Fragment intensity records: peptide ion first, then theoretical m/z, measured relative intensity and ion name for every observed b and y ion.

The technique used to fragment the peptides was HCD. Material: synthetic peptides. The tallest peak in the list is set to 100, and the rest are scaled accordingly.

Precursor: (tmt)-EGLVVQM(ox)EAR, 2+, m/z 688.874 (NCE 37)
(175.119 | 52.0) y1+
(246.156 | 93.0) y2+
(359.213 | 36.0) b1+
(375.199 | 12.0) y3+
(416.234 | 22.0) b2+
(529.318 | 56.0) b3+
(628.387 | 100.0) b4+
(727.455 | 54.0) b5+
(749.361 | 2.0) y6+
(848.429 | 1.0) y7+
(855.514 | 27.0) b6+
(1002.549 | 1.0) b7+
(1018.535 | 3.0) y9+
(1131.592 | 2.0) b8+

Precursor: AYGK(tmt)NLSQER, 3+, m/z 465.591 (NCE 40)
(175.119 | 66.0) y1+
(235.108 | 13.0) b2+
(292.129 | 4.0) b3+
(304.162 | 7.0) y2+
(432.220 | 15.0) y3+
(519.252 | 100.0) y4+
(552.322 | 6.0) y7++
(580.833 | 53.0) y8++
(632.336 | 21.0) y5+
(649.387 | 9.0) b4+
(662.365 | 6.0) y9++
(746.379 | 30.0) y6+
(763.430 | 2.0) b5+

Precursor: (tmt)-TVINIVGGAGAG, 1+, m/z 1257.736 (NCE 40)
(331.218 | 94.0) b1+
(430.286 | 92.0) b2+
(543.370 | 57.0) b3+
(657.413 | 100.0) b4+
(770.497 | 12.0) b5+
(869.566 | 3.0) b6+
(926.587 | 2.0) b7+
(983.609 | 2.0) b8+

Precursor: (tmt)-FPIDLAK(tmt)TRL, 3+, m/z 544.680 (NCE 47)
(132.102 | 3.0) y1+
(195.129 | 3.0) y3++
(288.203 | 5.0) y2+
(377.239 | 100.0) b1+
(389.251 | 4.0) y3+
(409.276 | 38.0) y5++
(465.819 | 14.0) y6++
(474.291 | 7.0) b2+
(523.332 | 2.0) y7++
(579.874 | 1.0) y8++
(587.375 | 6.0) b3+
(622.394 | 1.0) b7++
(628.400 | 7.0) y9++
(672.918 | 1.0) b8++
(702.402 | 27.0) b4+
(746.509 | 1.0) y4+
(815.486 | 2.0) b5+
(817.546 | 5.0) y5+
(886.524 | 1.0) b6+
(930.630 | 4.0) y6+
(1045.657 | 5.0) y7+
(1158.741 | 2.0) y8+
(1255.794 | 2.0) y9+

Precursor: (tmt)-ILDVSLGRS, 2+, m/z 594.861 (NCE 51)
(262.151 | 3.0) y2+
(319.172 | 4.0) y3+
(343.254 | 27.0) b1+
(432.257 | 7.0) y4+
(456.338 | 15.0) b2+
(519.289 | 4.0) y5+
(571.365 | 100.0) b3+
(618.357 | 18.0) y6+
(670.434 | 12.0) b4+
(733.384 | 3.0) y7+
(757.466 | 7.0) b5+
(846.468 | 1.0) y8+

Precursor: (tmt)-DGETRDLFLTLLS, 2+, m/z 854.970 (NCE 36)
(219.134 | 15.0) y2+
(345.197 | 20.0) b1+
(402.219 | 2.0) b2+
(452.222 | 35.0) b6++
(508.764 | 7.0) b7++
(531.261 | 16.0) b3+
(582.298 | 21.0) b8++
(632.309 | 2.0) b4+
(638.840 | 34.0) b9++
(689.364 | 100.0) b10++
(745.906 | 78.0) b11++
(802.448 | 36.0) b12++
(903.437 | 3.0) b6+
(1016.521 | 1.0) b7+
(1163.589 | 4.0) b8+
(1178.678 | 6.0) y10+
(1276.673 | 4.0) b9+
(1364.742 | 6.0) y12+
(1377.721 | 5.0) b10+
(1490.805 | 2.0) b11+

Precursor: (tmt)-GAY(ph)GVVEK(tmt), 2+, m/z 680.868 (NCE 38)
(287.192 | 44.0) b1+
(358.229 | 32.0) b2+
(376.276 | 100.0) y1+
(505.318 | 53.0) y2+
(601.258 | 22.0) b3+
(604.387 | 44.0) y3+
(703.455 | 7.0) y4+
(757.348 | 39.0) b5+
(760.477 | 21.0) y5+
(856.417 | 30.0) b6+
(985.459 | 27.0) b7+
(1074.543 | 11.0) y7+

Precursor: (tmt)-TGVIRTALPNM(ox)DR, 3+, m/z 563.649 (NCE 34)
(175.119 | 100.0) y1+
(290.146 | 15.0) y2+
(324.642 | 5.0) y5++
(331.218 | 7.0) b1+
(378.750 | 27.0) b5++
(388.239 | 15.0) b2+
(429.274 | 6.0) b6++
(464.793 | 22.0) b7++
(487.308 | 63.0) b3+
(521.335 | 62.0) b8++
(551.224 | 4.0) y4+
(569.861 | 11.0) b9++
(600.392 | 27.0) b4+
(626.882 | 42.0) b10++
(648.277 | 15.0) y5+
(679.864 | 1.0) y12++
(700.400 | 4.0) b11++
(757.914 | 7.0) b12++
(761.361 | 4.0) y6+
(832.398 | 3.0) y7+
(857.541 | 3.0) b6+
(928.578 | 4.0) b7+
(933.446 | 4.0) y8+
(1041.662 | 7.0) b8+
(1252.757 | 2.0) b10+

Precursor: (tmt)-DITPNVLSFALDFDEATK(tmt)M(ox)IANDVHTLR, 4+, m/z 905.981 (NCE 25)
(526.310 | 70.0) y4+
(559.329 | 30.0) b3+
(770.425 | 40.0) b5+
(771.935 | 10.0) y11++
(822.459 | 10.0) y12++
(854.448 | 10.0) y7+
(857.977 | 10.0) y13++
(869.493 | 60.0) b6+
(880.449 | 20.0) y21+++
(918.144 | 10.0) y22+++
(922.499 | 20.0) y14++
(925.485 | 20.0) y8+
(980.012 | 40.0) y15++
(982.577 | 40.0) b7+
(1038.569 | 10.0) y9+
(1053.546 | 50.0) y16++
(1069.609 | 20.0) b8+
(1111.060 | 100.0) y17++
(1167.602 | 90.0) y18++
(1185.604 | 10.0) y10+
(1203.120 | 60.0) y19++
(1276.654 | 20.0) y20++
(1287.715 | 10.0) b10+
(1320.171 | 60.0) y21++
(1376.713 | 10.0) y22++